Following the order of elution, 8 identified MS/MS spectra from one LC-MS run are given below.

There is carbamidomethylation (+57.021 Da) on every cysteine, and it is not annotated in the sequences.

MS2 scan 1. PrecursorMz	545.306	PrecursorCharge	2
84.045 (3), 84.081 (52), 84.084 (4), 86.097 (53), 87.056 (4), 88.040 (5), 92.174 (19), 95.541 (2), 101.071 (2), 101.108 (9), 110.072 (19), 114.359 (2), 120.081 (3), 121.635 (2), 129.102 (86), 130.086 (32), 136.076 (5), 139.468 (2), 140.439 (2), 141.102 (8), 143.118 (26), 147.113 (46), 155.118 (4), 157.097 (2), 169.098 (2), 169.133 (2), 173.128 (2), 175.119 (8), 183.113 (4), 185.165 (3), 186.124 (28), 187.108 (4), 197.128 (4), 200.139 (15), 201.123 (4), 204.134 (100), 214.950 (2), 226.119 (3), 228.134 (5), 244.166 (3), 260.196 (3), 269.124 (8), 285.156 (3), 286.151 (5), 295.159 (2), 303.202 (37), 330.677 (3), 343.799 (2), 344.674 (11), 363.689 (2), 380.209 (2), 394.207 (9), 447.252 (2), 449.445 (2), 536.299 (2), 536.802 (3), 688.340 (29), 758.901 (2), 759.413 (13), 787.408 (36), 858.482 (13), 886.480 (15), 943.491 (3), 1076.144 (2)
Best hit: ERAPYAVVGK, 99%
Interpreted peaks: 84.045 -> E-H2O immonium; 84.081 -> K-NH3 immonium; 101.108 -> K immonium; 129.102 -> y1-H2O; 130.086 -> y1-NH3; 136.076 -> Y immonium; 141.102 -> AP-CO internal; 147.113 -> y1; 157.097 -> VG internal; 169.098 -> AP internal; 186.124 -> y2-H2O; 187.108 -> y2-NH3; 204.134 -> y2; 269.124 -> b2-NH3; 286.151 -> b2; 303.202 -> y3; 344.674 -> b6^2; 394.207 -> b7^2; 536.299 -> precursor-H2O^2; 536.802 -> precursor-H2O^2 13C; 688.340 -> b6; 759.413 -> a7; 787.408 -> b7; 858.482 -> a8; 886.480 -> b8; 943.491 -> b9

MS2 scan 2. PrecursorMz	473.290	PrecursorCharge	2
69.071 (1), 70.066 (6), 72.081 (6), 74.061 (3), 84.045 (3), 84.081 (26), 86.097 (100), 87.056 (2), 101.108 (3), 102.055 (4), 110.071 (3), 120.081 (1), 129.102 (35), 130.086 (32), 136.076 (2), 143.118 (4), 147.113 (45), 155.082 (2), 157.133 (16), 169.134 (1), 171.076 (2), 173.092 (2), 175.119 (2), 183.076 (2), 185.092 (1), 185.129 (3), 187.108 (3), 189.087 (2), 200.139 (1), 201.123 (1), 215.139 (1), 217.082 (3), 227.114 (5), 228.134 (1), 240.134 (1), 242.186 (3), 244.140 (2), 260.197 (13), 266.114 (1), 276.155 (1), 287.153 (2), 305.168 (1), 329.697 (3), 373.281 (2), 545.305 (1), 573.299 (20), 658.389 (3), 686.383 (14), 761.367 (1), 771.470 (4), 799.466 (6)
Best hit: SRVTEILK, 98%
Interpreted peaks: 72.081 -> V immonium; 74.061 -> T immonium; 84.045 -> E-H2O immonium; 84.081 -> K-NH3 immonium; 86.097 -> L/I immonium; 101.108 -> K immonium; 102.055 -> E immonium; 129.102 -> y1-H2O; 130.086 -> y1-NH3; 147.113 -> y1; 201.123 -> VT internal; 227.114 -> b2-NH3; 242.186 -> y2-H2O; 244.140 -> b2; 260.197 -> y2; 287.153 -> b5^2; 373.281 -> y3; 545.305 -> a5; 573.299 -> b5; 658.389 -> a6; 686.383 -> b6; 771.470 -> a7; 799.466 -> b7

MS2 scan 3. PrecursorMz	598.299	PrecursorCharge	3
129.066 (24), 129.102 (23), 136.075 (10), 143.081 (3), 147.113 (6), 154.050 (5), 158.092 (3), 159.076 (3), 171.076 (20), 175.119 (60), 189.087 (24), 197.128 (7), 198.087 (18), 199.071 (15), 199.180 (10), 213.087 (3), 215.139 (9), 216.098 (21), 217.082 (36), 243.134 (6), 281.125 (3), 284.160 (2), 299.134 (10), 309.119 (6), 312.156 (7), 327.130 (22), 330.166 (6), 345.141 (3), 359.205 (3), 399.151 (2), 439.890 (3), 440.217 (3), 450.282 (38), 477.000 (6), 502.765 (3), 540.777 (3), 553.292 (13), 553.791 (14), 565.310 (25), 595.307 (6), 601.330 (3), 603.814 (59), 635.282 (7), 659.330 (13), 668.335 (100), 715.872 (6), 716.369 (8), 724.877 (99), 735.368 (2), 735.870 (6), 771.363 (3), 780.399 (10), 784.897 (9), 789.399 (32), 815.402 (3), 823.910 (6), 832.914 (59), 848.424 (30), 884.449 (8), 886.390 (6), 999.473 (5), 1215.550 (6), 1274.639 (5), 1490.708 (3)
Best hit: GASELETTRPADDFKR, 99%
Interpreted peaks: 129.066 -> b2; 158.092 -> y1-NH3; 159.076 -> AS internal; 175.119 -> y1; 189.087 -> SE-CO internal; 198.087 -> b3-H2O; 199.071 -> SE-H2O internal; 215.139 -> EL-CO internal; 216.098 -> b3; 217.082 -> SE internal; 243.134 -> EL internal; 312.156 -> SEL-H2O internal; 327.130 -> b4-H2O; 330.166 -> SEL internal; 345.141 -> b4; 359.205 -> TTR internal; 399.151 -> PADD internal; 440.217 -> b5-H2O; 450.282 -> y3; 502.765 -> y8^2; 553.292 -> y9^2; 553.791 -> y9^2 13C; 565.310 -> y4; 595.307 -> y10-NH3^2; 603.814 -> y10^2; 659.330 -> y11-H2O^2; 668.335 -> y11^2; 715.872 -> y12-H2O^2; 716.369 -> y12-NH3^2; 724.877 -> y12^2; 780.399 -> y13-H2O^2; 789.399 -> y13^2; 823.910 -> y14-H2O^2; 832.914 -> y14^2; 848.424 -> y7

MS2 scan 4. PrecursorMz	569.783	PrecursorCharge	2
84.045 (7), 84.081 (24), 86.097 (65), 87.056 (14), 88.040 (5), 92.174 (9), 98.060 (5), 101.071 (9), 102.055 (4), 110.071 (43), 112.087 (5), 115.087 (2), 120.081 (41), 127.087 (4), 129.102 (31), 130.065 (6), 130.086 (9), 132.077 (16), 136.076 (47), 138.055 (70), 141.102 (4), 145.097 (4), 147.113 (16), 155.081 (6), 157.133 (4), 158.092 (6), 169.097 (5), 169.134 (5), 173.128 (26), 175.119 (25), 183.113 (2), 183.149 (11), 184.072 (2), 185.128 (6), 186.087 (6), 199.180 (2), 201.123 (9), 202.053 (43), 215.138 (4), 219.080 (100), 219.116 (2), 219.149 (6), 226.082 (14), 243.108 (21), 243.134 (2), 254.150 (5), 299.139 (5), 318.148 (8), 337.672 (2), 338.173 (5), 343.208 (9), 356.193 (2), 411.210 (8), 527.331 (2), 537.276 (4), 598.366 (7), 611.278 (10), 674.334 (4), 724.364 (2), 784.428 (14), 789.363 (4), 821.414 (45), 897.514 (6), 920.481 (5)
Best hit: AM[Oxidation]VPIGSYER, 99%
Interpreted peaks: 84.045 -> E-H2O immonium; 86.097 -> L/I immonium; 102.055 -> E immonium; 112.087 -> R-NH3 immonium; 136.076 -> Y immonium; 155.081 -> b2-CH4SO; 158.092 -> y1-NH3; 175.119 -> y1; 219.080 -> b2; 254.150 -> b3-CH4SO; 318.148 -> b3; 411.210 -> y7^2; 611.278 -> y5; 724.364 -> y6; 821.414 -> y7; 920.481 -> y8
Likely also present: NQIGEAAIPAR/2 at m/z 570.31, with 243.108 -> b2; 343.208 -> y3; 356.193 -> b3; 527.331 -> y5; 598.366 -> y6; 784.428 -> y8; 897.514 -> y9

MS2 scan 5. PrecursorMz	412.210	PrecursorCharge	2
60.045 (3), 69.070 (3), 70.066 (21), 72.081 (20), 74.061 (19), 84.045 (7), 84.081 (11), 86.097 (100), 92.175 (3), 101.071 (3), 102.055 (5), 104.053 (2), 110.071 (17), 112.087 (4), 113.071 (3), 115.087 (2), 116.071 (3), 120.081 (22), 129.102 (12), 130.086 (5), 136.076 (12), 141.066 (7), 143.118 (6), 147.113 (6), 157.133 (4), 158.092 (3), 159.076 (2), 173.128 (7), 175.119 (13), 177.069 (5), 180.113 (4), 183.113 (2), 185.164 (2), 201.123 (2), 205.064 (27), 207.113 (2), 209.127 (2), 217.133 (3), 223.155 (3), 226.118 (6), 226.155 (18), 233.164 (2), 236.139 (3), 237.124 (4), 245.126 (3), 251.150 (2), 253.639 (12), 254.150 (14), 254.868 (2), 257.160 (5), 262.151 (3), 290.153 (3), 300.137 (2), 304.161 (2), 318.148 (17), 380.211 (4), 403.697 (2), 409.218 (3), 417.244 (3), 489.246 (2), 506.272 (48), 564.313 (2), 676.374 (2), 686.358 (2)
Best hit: M[Oxidation]GLPFSR, 99%
Interpreted peaks: 60.045 -> S immonium; 70.066 -> P immonium; 86.097 -> L/I immonium; 104.053 -> M immonium; 112.087 -> R-NH3 immonium; 120.081 -> F immonium; 141.066 -> b2-CH4SO; 158.092 -> y1-NH3; 175.119 -> y1; 177.069 -> a2; 205.064 -> b2; 245.126 -> y2-NH3; 253.639 -> y4^2; 254.150 -> b3-CH4SO; 262.151 -> y2; 290.153 -> a3; 300.137 -> b3-H2O; 318.148 -> b3; 380.211 -> precursor-CH4SO^2; 403.697 -> precursor-NH3^2; 409.218 -> y3; 489.246 -> y4-NH3; 506.272 -> y4; 676.374 -> y6

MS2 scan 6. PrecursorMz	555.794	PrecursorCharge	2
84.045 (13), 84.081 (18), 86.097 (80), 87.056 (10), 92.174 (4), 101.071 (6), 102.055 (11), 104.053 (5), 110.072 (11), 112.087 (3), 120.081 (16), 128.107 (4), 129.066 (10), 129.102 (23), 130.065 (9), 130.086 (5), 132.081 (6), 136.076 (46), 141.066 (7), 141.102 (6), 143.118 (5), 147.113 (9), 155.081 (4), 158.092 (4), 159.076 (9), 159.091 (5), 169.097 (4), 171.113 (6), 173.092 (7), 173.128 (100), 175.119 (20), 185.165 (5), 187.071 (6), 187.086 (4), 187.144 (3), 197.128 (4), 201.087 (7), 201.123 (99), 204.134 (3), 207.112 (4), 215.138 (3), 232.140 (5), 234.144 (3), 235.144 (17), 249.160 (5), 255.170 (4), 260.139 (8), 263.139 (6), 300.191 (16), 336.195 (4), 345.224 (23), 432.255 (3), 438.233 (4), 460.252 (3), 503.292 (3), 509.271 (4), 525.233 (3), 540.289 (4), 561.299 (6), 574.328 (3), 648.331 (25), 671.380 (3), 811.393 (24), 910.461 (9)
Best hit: SLVYSTDIGR, 99%
Interpreted peaks: 86.097 -> L/I immonium; 112.087 -> R-NH3 immonium; 136.076 -> Y immonium; 143.118 -> IG-CO internal; 158.092 -> y1-NH3; 171.113 -> IG internal; 173.128 -> a2; 175.119 -> y1; 201.123 -> b2; 232.140 -> y2; 235.144 -> VY-CO internal; 263.139 -> VY internal; 300.191 -> b3; 345.224 -> y3; 460.252 -> y4; 561.299 -> y5; 648.331 -> y6; 811.393 -> y7; 910.461 -> y8

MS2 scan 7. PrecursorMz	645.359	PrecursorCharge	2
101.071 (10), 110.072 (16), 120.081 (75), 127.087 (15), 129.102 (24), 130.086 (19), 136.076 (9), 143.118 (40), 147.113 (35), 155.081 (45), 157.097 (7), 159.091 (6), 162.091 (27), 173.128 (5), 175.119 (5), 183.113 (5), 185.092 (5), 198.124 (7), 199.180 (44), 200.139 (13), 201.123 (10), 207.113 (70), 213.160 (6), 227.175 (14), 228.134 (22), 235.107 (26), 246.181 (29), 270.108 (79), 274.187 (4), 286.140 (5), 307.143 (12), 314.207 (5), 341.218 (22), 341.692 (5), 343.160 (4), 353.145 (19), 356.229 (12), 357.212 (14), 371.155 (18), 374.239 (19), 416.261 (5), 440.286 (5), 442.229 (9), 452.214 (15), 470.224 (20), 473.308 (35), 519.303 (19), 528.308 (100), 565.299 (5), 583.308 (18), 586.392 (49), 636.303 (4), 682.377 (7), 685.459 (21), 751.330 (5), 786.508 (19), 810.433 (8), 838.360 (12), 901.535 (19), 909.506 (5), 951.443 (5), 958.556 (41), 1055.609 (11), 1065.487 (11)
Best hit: FSPGDTVIVQVK, 99%
Interpreted peaks: 101.071 -> Q immonium; 120.081 -> F immonium; 127.087 -> PG-CO internal; 129.102 -> y1-H2O; 130.086 -> y1-NH3; 147.113 -> y1; 155.081 -> PG internal; 157.097 -> SP-CO internal; 173.128 -> TV-CO internal; 183.113 -> TV-H2O internal; 185.092 -> SP internal; 200.139 -> VQ-CO internal; 201.123 -> TV internal; 207.113 -> a2; 213.160 -> VI internal; 228.134 -> VQ internal; 235.107 -> b2; 246.181 -> y2; 270.108 -> PGD internal; 314.207 -> TVI internal; 356.229 -> y3-H2O; 357.212 -> y3-NH3; 371.155 -> PGDT internal; 374.239 -> y3; 440.286 -> VIVQ internal; 470.224 -> PGDTV internal; 473.308 -> y4; 519.303 -> y10-H2O^2; 528.308 -> y10^2; 583.308 -> PGDTVI internal; 586.392 -> y5; 685.459 -> y6; 786.508 -> y7; 901.535 -> y8; 958.556 -> y9; 1055.609 -> y10
Likely also present: LINLSDSLECK/2 at m/z 646.33, with 227.175 -> b2; 307.143 -> y2; 341.218 -> b3; 636.303 -> y5; 751.330 -> y6; 838.360 -> y7; 951.443 -> y8; 1065.487 -> y9

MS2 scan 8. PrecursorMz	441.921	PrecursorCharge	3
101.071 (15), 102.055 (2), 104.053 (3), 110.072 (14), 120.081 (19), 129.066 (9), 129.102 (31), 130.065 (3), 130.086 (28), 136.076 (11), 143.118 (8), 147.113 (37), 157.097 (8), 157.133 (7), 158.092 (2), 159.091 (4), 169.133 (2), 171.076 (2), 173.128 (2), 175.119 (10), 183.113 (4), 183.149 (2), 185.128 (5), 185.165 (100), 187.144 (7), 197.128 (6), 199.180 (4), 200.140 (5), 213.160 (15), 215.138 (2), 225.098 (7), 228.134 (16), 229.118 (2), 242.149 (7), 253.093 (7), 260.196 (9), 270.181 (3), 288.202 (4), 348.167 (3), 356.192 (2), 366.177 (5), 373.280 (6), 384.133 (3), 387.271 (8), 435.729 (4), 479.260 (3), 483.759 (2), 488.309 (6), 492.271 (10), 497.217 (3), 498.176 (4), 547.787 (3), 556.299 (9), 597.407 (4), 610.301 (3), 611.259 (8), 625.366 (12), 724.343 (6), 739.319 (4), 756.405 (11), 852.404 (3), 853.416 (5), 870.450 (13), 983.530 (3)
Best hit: LVGALNMHDLLK, 99%
Interpreted peaks: 101.071 -> GA-CO internal; 104.053 -> M immonium; 110.072 -> H immonium; 129.066 -> GA internal; 129.102 -> y1-H2O; 130.086 -> y1-NH3; 147.113 -> y1; 157.097 -> VG internal; 157.133 -> AL-CO internal; 185.128 -> AL internal; 185.165 -> a2; 187.144 -> y3^2; 200.140 -> LN-CO internal; 213.160 -> b2; 225.098 -> HD-CO internal; 228.134 -> LN internal; 229.118 -> DL internal; 242.149 -> GAL internal; 253.093 -> HD internal; 260.196 -> y2; 270.181 -> b3; 356.192 -> GALN internal; 366.177 -> HDL internal; 373.280 -> y3; 384.133 -> MHD internal; 435.729 -> y7^2; 479.260 -> HDLL internal; 483.759 -> y8-NH3^2; 488.309 -> y4; 492.271 -> y8^2; 497.217 -> MHDL internal; 498.176 -> NMHD internal; 547.787 -> y10-NH3^2; 556.299 -> y10^2; 625.366 -> y5; 756.405 -> y6; 853.416 -> y7-NH3; 870.450 -> y7; 983.530 -> y8

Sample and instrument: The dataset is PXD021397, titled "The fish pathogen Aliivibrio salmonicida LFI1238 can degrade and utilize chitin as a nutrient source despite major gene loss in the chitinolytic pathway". This one is from Aliivibrio salmonicida LFI1238. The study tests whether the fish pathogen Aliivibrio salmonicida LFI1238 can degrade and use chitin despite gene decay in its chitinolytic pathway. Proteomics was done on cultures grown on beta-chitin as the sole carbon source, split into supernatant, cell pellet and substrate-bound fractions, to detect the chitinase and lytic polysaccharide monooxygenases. Enzymatic digestion was performed using trypsin. The peptide ions were fragmented by HCD; the mass spectrometer was Q Exactive.